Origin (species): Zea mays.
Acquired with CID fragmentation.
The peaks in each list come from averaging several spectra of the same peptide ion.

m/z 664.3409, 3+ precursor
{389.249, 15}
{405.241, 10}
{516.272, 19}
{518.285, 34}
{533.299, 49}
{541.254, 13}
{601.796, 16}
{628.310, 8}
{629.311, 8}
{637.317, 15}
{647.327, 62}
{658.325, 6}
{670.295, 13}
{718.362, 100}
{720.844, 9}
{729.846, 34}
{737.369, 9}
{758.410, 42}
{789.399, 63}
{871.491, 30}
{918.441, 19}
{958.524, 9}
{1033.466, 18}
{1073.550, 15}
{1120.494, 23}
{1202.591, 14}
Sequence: KYIQPQLSDEAAEELTR
Estimated confidence: 99%
Chemical formula: C86H139N23O31
Backbone bonds with an ion: 11 of 16
Residues the ladder does not order: K1-I3, P5-Q6, L15-R17
Peak annotations:
389.249 y3
405.241 b3
516.272 b4-NH3
518.285 y4
533.299 b4
541.254 int(PQLSD)
601.796 b10 2+
628.310 b11-H2O 2+
629.311 y5-H2O
637.317 b11 2+
647.327 y5
658.325 prec-H2O 3+
670.295 int(PQLSDE)
718.362 y6
720.844 y13-H2O 2+
729.846 y13 2+
758.410 b6
789.399 y7
871.491 b7
918.441 y8
958.524 b8
1033.466 y9
1073.550 b9
1120.494 y10
1202.591 b10